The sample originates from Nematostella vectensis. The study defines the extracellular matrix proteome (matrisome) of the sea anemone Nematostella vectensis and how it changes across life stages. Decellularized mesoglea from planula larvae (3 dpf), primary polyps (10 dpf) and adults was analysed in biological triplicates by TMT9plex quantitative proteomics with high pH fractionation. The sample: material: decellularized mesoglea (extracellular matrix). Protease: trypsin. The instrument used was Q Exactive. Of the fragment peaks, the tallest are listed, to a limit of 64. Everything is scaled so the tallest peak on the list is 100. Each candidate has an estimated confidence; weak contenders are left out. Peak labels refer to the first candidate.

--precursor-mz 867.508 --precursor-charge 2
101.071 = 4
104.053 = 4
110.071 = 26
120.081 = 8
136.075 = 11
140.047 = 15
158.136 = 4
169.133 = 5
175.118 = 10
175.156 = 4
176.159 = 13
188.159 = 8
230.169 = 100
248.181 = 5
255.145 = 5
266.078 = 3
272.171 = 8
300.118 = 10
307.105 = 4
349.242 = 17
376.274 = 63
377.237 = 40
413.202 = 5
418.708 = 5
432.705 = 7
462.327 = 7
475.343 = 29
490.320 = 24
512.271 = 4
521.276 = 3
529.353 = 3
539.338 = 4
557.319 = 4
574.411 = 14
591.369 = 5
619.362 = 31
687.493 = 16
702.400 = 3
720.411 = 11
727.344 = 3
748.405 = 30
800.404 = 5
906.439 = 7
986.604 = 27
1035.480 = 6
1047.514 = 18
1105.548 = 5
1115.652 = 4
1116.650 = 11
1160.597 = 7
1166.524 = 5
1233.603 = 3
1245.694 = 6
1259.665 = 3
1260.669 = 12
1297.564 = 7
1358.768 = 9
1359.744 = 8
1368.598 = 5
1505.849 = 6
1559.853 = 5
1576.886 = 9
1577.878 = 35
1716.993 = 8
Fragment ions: F immonium at 120.081, tag ion at 230.169, internal-PSD at 300.118, a1 at 349.242, y1 at 376.274, b1 at 377.237, internal-PSDI at 413.202, a2 at 462.327, y2 at 475.343, b2 at 490.320, internal-PSDIV at 512.271, y3 at 574.411, a3 at 591.369, b3 at 619.362, y4 at 687.493, a4 at 720.411, b4 at 748.405, y7 at 986.604, b7 at 1047.514, y8 at 1115.652, b8 at 1160.597, b9 at 1259.665
Peptide: (tmt)-FLEEPSDIVVK(tmt)
Assignment confidence: confident
Chemical formula: C75[13C]8H134N14[15N]2O23
Monoisotopic mass: 1733.0017 Da
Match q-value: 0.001
Observed mass: 1733.001 Da
Peptide ends: one end was not made by the enzyme